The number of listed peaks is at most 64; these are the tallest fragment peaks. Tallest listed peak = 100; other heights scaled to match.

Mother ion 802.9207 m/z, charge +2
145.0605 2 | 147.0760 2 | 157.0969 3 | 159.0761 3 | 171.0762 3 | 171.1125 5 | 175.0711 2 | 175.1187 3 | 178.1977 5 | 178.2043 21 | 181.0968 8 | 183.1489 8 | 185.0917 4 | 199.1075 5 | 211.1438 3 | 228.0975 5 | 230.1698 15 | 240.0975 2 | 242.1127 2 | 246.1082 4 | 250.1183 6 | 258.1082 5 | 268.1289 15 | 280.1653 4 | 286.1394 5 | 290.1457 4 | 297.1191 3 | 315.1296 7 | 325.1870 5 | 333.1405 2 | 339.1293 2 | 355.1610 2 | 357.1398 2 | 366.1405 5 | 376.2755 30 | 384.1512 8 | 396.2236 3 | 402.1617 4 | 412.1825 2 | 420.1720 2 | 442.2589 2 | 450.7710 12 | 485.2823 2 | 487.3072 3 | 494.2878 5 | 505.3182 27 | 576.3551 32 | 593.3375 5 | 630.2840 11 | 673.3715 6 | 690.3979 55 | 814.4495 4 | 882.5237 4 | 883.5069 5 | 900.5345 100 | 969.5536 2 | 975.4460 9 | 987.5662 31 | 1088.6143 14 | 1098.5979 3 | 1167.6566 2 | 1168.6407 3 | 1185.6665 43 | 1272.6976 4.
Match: SSTGSPTSPINAEK[+229.1629]
Match probability: 99%
Next best: none
PTMs: a TMT 6/10/11-plex tag on K14; Chemical formula: C64[13C]4H114N17[15N]O26; Theoretical neutral mass: 1603.8256 Da; Error: +0.8 ppm; Intensity explained: 81%; Backbone bonds with an ion: 10 of 13; Order not shown by the fragments: T3-G4, P9-I10
Fragment matches:
145.0605 2 (GS internal) | 147.0760 2 (a2) | 157.0969 3 (SP-28 internal) | 159.0761 3 (TG internal) | 171.0762 3 (?) | 171.1125 5 (PT-28 internal) | 175.0711 2 (b2) | 175.1187 3 (?) | 178.1977 5 (?) | 178.2043 21 (?) | 181.0968 8 (PT-18 internal) | 183.1489 8 (PI-28 internal) | 185.0917 4 (SP internal) | 199.1075 5 (PT internal) | 211.1438 3 (PI internal) | 228.0975 5 (STG-18 internal) | 230.1698 15 (intact tag) | 240.0975 2 (?) | 242.1127 2 (GSP internal) | 246.1082 4 (STG internal) | 250.1183 6 (?) | 258.1082 5 (b3-18) | 268.1289 15 (SPT-18 internal) | 280.1653 4 (?) | 286.1394 5 (SPT internal) | 290.1457 4 (?) | 297.1191 3 (?) | 315.1296 7 (b4-18) | 325.1870 5 (PIN internal) | 333.1405 2 (b4) | 339.1293 2 (?) | 355.1610 2 (?) | 357.1398 2 (?) | 366.1405 5 (?) | 376.2755 30 (y1) | 384.1512 8 (?) | 396.2236 3 (PINA internal) | 402.1617 4 (b5-18) | 412.1825 2 (?) | 420.1720 2 (b5) | 442.2589 2 (?) | 450.7710 12 (?) | 485.2823 2 (y7-18^2+) | 487.3072 3 (y2-18) | 494.2878 5 (y7^2+) | 505.3182 27 (y2) | 576.3551 32 (y3) | 593.3375 5 (y9^2+) | 630.2840 11 (?) | 673.3715 6 (y4-17) | 690.3979 55 (y4) | 814.4495 4 (?) | 882.5237 4 (y6-18) | 883.5069 5 (y6-17) | 900.5345 100 (y6) | 969.5536 2 (y7-18) | 975.4460 9 (?) | 987.5662 31 (y7) | 1088.6143 14 (y8) | 1098.5979 3 (?) | 1167.6566 2 (y9-18) | 1168.6407 3 (y9-17) | 1185.6665 43 (y9) | 1272.6976 4 (y10).

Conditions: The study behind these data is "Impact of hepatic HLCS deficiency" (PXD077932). Material from Mus musculus was analysed. The sample: run type: fraction series; material: liver; genotype: Hlcs floxed; time: 24 h fasted; tmt mix: eGFP-injected control and iCre-injected Hlcs liver knockout; fraction: 9. Proteolysis was carried out with trypsin. Which instrument and fragmentation? Orbitrap Fusion Lumos and HCD.